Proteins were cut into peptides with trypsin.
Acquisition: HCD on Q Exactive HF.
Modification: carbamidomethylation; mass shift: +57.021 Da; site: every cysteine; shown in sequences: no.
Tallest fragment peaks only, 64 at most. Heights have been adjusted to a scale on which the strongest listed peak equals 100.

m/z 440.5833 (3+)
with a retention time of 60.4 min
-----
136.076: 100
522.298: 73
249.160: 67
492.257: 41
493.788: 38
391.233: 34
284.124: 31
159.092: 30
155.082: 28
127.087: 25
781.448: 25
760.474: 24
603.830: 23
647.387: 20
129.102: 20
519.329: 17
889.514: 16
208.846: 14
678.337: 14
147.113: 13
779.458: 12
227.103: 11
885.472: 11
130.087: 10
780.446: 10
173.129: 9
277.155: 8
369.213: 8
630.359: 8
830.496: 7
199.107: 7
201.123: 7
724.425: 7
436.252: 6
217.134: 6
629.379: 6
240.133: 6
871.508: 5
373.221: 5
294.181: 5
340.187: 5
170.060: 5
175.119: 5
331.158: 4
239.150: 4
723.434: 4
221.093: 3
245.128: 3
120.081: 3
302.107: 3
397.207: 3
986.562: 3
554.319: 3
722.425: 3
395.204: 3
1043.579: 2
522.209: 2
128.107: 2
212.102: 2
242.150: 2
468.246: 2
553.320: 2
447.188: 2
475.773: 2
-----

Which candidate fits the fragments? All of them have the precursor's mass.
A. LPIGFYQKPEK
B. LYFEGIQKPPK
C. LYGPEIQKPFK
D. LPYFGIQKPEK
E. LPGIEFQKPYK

C, i.e. LYGPEIQKPFK. Tally of matched b and y ions: 2 for A, 5 for B, 13 for C, 2 for D and 2 for E.

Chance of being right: 99%
Assigned peaks:
136.076,immonium Y
522.298,y9^2+
249.160,a2
493.788,y8^2+
391.233,y3
284.124,int. GPE
155.082,int. GP
127.087,int. GP-28
760.474,y6
603.830,y10^2+
647.387,y5
129.102,y1-18
519.329,y4
889.514,y7
147.113,y1
227.103,int. PE
130.087,y1-17
277.155,b2
630.359,y5-17
199.107,int. PE-28
436.252,y7-18^2+
217.134,int. PF-28
871.508,y7-18
373.221,y3-18
294.181,y2
340.187,int. PEI
221.093,int. YG
245.128,int. PF
120.081,immonium F
397.207,int. GPEI
986.562,y8
1043.579,y9
242.150,int. IQ
468.246,int. PEIQ
447.188,int. YGPE